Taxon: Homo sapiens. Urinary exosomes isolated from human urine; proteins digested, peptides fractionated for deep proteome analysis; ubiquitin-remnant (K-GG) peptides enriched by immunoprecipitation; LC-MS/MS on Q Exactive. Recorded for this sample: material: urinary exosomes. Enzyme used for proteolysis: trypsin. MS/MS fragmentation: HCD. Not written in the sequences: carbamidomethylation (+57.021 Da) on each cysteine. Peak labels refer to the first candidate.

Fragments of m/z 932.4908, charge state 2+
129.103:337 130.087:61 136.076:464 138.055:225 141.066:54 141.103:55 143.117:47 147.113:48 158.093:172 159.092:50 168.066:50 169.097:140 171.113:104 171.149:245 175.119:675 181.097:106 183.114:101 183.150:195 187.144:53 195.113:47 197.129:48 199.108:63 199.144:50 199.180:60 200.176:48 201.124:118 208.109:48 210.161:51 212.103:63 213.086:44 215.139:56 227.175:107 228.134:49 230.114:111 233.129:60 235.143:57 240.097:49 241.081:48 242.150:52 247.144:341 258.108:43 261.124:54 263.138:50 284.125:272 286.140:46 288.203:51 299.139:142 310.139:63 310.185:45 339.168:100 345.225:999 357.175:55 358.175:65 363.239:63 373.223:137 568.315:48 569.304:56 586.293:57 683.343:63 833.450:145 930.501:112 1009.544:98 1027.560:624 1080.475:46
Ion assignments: 175.12 y1 +R, 288.20 y2 +I, 345.23 y3 +G, 833.45 y7, 930.50 y8 +P, 1027.56 y9 +P, 158.09 y1-NH3, 1009.54 y9-H2O, 210.16 b2-H2O, 373.22 b3-H2O, 200.18 a2, 363.24 a3, 141.10 internal-PA-CO, 143.12 internal-GI-CO, 169.10 internal-PA, 171.11 internal-GI, 195.11 internal-PP, 213.09 internal-DP, 233.13 internal-YP-CO, 235.14 internal-VY-CO, 261.12 internal-YP, 263.14 internal-VY, 284.13 internal-PAD, 286.14 internal-IDG, 310.14 internal-DPP, 358.18 internal-PPY, 568.32 internal-PPPYI, 683.34 internal-PPPYID, 136.08 immonium Y
What it could be:
1. KVYYPADPPPYIDGIR (prob. 0.90)
Modified residues: none | Elemental formula: C89H130N20O24 | Share of listed intensity explained: 59% | Cleavages seen: 6 of 15 | Taxon: Homo sapiens | Precursor neutral mass: 1862.967 Da